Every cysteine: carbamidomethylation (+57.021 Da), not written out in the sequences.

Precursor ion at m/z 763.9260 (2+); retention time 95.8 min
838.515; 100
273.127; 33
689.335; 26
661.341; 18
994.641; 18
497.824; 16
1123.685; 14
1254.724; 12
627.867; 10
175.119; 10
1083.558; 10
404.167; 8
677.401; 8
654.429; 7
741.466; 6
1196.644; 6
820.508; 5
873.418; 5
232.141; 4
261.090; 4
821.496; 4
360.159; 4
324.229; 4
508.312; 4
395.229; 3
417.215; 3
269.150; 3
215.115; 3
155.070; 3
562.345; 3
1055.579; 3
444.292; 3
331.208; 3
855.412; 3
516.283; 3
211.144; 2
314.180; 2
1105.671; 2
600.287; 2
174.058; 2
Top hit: MVMEK[Butyryl]PSPLLVGR (speculative)
Measured neutral mass: 1525.837 Da
Assigned peaks:
175.12,y1
211.14,PL internal
215.12,y2-17
232.14,y2
261.09,ME internal
314.18,y3-17
324.23,PLL internal
331.21,y3
360.16,VME internal
395.23,PSPL internal
444.29,y4
508.31,PSPLL internal
654.43,y6
661.34,a5
689.34,b5
741.47,y7
820.51,y8-18
821.50,y8-17
838.52,y8
855.41,b7-18
873.42,b7
1083.56,b9
1196.64,b10

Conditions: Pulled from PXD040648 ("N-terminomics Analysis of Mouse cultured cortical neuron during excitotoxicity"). Taxonomy: Mus musculus. Sample conditions: strain: C57BL/6; material: primary cortical neurons (embryonic, 7 days in vitro); medium: neurobasal medium with B27; extract: N-terminal peptide enrichment (TAILS); fraction: fraction 1. Proteolysis was carried out with trypsin. Spectra from LTQ Orbitrap, fragmentation method HCD.